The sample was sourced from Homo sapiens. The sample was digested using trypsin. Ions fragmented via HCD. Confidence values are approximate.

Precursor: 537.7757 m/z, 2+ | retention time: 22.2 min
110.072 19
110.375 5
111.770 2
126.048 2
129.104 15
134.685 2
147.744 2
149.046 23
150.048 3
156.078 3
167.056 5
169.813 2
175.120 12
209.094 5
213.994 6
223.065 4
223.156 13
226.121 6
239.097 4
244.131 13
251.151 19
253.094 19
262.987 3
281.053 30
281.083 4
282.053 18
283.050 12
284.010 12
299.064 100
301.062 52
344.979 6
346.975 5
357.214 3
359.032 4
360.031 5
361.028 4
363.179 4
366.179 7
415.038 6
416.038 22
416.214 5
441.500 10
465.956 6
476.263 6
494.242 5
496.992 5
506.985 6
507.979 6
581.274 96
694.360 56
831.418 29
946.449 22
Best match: KDHLSMSTR [secure, 99%]
Calculated mass: 1073.5288 Da | Error: +7.5 ppm | Intensity explained: 38% | Protein: Lipocalin-15 (LCN15, Q6UWW0) | Protein positions: 53-61 | Protein's organism: Homo sapiens
Explained peaks: 110.07 imm(H) | 175.12 y1 | 226.12 b2-H2O | 244.13 b2 | 363.18 b3-H2O | 366.18 int DHL | 416.21 y7²⁺ | 476.26 b4-H2O | 494.24 y4 | 581.27 y5 | 694.36 y6 | 831.42 y7 | 946.45 y8